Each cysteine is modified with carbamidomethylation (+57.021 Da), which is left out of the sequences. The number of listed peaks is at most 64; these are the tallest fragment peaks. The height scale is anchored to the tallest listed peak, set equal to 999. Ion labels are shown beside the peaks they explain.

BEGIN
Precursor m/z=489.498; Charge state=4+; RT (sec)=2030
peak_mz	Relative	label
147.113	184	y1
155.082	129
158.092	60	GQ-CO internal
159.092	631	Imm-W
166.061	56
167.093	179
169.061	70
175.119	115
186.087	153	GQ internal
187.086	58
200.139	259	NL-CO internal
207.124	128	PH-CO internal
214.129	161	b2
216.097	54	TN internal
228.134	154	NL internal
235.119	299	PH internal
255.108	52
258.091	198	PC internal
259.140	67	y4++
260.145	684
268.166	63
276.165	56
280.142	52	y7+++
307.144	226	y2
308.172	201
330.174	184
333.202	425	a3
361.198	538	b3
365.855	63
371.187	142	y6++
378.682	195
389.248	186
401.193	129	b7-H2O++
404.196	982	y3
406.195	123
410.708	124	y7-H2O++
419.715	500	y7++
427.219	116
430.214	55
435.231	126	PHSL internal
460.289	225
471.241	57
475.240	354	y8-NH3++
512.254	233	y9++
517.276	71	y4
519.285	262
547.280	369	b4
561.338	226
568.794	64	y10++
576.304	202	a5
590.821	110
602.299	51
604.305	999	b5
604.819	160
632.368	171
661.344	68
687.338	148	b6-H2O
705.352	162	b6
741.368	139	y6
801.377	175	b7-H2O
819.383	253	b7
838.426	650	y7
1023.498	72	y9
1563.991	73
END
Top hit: RGFWGTNLGQPHSLPCK
Confidence: 99%
Not ruled out: none found
Bonds covered: 13 of 16
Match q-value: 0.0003
Protein: Small ribosomal subunit protein uS5 (BJF96_g712, A0A2J8FMG1)
Location: 149-165
Taxon: Verticillium dahliae

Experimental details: The sample derives from Verticillium dahliae JR2. Sample details: strain: JR2; material: mycelium; medium: simulated xylem medium (liquid); time: 2 days. Protease: trypsin. Instrument: Q Exactive HF, HCD.